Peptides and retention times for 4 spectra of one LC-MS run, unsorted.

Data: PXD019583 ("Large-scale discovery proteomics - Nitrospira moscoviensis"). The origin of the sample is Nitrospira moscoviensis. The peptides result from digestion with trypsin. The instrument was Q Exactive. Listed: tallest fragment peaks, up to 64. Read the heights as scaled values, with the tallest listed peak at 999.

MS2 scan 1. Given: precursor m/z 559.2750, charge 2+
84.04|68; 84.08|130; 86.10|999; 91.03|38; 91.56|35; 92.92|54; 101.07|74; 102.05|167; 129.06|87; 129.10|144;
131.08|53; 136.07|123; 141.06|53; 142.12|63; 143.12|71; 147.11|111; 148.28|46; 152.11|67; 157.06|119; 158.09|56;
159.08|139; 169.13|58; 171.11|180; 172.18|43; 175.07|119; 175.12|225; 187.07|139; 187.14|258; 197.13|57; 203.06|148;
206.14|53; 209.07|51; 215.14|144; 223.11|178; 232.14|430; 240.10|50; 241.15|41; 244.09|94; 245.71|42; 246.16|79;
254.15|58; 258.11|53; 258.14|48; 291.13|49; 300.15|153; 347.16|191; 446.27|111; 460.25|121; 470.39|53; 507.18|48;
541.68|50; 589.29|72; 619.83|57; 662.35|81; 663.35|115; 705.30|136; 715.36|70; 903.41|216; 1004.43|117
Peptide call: LTGEQEIN(+0.98)GR
ID confidence: 99%
Fragment annotation: 86.10 immonium L/I; 232.14 y2; 187.14 a2; 175.12 y1; 903.41 y8; 347.16 y3; 102.05 immonium E; 215.14 b2; 187.07 GE internal; 159.08 TG internal; 460.25 y4; 101.07 immonium Q; 589.29 y5; 84.04 immonium E-H2O; 254.15 b3-H2O; 197.13 b2-H2O; 158.09 y1-NH3; 131.08 TG-CO internal; 141.06 TG-H2O internal; 258.11 EQ internal; 240.10 EQ-H2O internal
Eluted at 22.3 min

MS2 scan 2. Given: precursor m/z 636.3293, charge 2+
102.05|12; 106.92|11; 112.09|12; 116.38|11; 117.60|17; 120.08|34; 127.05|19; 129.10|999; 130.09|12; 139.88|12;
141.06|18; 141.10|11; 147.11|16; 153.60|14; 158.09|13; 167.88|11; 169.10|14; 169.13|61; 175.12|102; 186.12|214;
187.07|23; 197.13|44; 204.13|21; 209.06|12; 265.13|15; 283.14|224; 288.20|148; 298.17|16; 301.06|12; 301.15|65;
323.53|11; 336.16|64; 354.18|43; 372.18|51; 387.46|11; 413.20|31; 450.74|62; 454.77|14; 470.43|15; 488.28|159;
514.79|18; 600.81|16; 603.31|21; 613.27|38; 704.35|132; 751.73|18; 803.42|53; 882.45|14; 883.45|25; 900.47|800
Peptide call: AN(+0.98)GKPVTDAEIR
ID confidence: 99%
Fragment annotation: 900.47 y8; 186.12 GK internal; 488.28 y4; 288.20 y2; 704.35 y6; 175.12 y1; 301.15 N(+0.98)GK internal; 450.74 y8++; 169.13 PV-CO internal; 803.42 y7; 372.18 b4; 197.13 PV internal; 354.18 b4-H2O; 413.20 PVTD internal; 883.45 y8-NH3; 187.07 b2; 603.31 y5; 514.79 y9++; 298.17 PVT internal; 600.81 y11++; 158.09 y1-NH3; 102.05 immonium E; 112.09 immonium R-NH3
Eluted at 19.3 min

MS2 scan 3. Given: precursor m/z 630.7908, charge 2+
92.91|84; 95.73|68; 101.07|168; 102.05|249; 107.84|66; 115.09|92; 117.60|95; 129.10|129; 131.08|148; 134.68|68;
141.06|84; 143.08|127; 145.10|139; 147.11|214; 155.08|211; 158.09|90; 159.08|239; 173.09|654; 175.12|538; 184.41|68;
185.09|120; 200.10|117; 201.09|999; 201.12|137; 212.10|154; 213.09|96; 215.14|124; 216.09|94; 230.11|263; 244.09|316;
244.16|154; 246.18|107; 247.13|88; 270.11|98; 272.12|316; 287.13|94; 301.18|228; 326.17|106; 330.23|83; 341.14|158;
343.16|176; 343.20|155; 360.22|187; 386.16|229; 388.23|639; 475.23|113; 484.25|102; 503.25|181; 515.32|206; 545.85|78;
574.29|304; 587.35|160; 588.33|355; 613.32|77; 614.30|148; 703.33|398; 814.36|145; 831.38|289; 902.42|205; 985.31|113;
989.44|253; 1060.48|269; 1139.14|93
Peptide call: AEASAQEADGGRV
ID confidence: 99%
Fragment annotation: 201.09 b2; 173.09 a2; 388.23 y4; 703.33 y7; 244.09 ADG internal; 272.12 b3; 574.29 y6; 831.38 y8; 1060.48 y11; 230.11 ASA internal; 989.44 y10; 102.05 immonium E; 902.42 y9; 503.25 y5; 343.16 y7-H2O++; 101.07 immonium Q; 341.14 b4-H2O; 212.10 ASA-H2O internal; 814.36 y8-NH3; 287.13 SAQ internal
Eluted at 17.0 min

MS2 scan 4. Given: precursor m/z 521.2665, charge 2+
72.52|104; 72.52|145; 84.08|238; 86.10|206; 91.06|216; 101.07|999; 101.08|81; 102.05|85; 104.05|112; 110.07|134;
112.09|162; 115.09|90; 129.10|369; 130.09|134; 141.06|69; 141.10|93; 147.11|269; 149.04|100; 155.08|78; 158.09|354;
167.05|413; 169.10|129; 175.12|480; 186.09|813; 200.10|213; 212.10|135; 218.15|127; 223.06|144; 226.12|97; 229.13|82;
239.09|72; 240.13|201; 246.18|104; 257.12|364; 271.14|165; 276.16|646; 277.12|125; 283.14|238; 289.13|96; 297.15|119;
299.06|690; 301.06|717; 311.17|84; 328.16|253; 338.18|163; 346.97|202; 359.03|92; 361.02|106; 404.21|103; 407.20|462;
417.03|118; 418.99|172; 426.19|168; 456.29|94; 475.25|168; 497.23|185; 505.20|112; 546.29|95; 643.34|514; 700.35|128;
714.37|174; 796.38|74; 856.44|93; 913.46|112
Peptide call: (+57.02)-AGAAAPAAGEAK
ID confidence: 85%
Fragment annotation: 101.07 a1; 186.09 b2; 643.34 y7; 129.10 y1-H2O; 257.12 b3; 158.09 a2; 147.11 y1; 328.16 b4; 84.08 immonium K-NH3; 200.10 GAA internal; 240.13 AAP internal; 497.23 PAAGEA internal; 714.37 y8; 426.19 PAAGE internal; 475.25 y5; 271.14 GAAA internal; 130.09 y1-NH3; 218.15 y2; 297.15 PAAG internal; 913.46 y11; 404.21 y4; 546.29 y6; 856.44 y10; 102.05 immonium E; 311.17 AAAP internal; 229.13 a3
Eluted at 5.6 min